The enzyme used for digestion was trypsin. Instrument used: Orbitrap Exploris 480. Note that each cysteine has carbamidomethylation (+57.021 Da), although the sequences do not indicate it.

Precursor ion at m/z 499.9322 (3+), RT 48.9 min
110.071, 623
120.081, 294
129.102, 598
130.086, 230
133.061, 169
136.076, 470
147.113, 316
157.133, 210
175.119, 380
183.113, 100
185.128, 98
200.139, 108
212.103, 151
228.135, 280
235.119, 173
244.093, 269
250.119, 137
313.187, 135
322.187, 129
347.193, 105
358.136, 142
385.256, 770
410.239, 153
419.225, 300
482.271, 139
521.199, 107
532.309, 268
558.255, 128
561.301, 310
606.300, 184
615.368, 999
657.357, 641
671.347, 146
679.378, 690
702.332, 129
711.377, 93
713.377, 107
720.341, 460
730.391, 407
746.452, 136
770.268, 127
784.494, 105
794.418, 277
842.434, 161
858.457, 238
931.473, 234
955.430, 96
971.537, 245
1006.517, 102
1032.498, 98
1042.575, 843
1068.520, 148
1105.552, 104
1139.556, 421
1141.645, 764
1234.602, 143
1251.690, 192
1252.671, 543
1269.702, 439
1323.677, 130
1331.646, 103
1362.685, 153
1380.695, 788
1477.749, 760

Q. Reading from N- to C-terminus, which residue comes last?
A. That is lysine (K).

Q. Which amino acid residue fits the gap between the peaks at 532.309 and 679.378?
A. Between the peaks lies a gap of 147.069, matching phenylalanine (F), for which the residue mass is 147.068.

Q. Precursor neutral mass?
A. Computed: 1496.775 Da. Method: (m/z − 1.00728) × 3.

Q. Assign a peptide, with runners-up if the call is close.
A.
* HPTVGNNVFIGSGAK, secure

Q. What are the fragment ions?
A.
679.378: y7+
110.071: immonium H
129.102: y1-H2O+
720.341: b7+
147.113: y1+
419.225: y5+
120.081: immonium F
532.309: y6+
130.086: y1-NH3+
606.300: b6+
235.119: b2+
702.332: b7-H2O+
200.139: y2-H2O+